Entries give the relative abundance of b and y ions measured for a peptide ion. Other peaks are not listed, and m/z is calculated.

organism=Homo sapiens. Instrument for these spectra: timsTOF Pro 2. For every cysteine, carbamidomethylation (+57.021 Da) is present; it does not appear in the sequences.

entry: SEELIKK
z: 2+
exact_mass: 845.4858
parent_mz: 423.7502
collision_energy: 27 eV
peak_list:
  275.208: 100  # y2
  346.124: 30  # b3
  459.209: 23  # b4
  501.376: 70  # y4
  630.419: 98  # y5

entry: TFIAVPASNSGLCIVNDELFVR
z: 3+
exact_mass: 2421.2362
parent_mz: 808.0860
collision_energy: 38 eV
peak_list:
  249.123: 25  # b2
  274.187: 14  # y2
  362.207: 100  # b3
  421.256: 44  # y3
  433.245: 78  # b4
  532.313: 26  # b5
  534.340: 14  # y4
  663.382: 68  # y5
  778.409: 85  # y6
  892.452: 32  # y7
  897.446: 26  # y16(2+)
  945.973: 44  # y17(2+)
  991.521: 56  # y8
  995.507: 38  # y18(2+)
  1045.531: 74  # b11
  1087.567: 41  # y20(2+)
  1104.605: 42  # y9
  1158.615: 15  # b12
  1264.635: 34  # y10

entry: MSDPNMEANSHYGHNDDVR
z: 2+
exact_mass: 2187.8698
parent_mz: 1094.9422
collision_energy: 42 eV
peak_list:
  274.187: 45  # y2
  389.214: 36  # y3
  618.284: 100  # y5
  805.286: 44  # b7
  812.365: 40  # y7
  975.428: 25  # y8
  990.366: 48  # b9
  1199.519: 52  # y10
  1214.457: 24  # b11
  1377.520: 10  # b12
  1384.599: 10  # y12
  1434.541: 22  # b13
  1571.600: 47  # b14
  1685.643: 10  # b15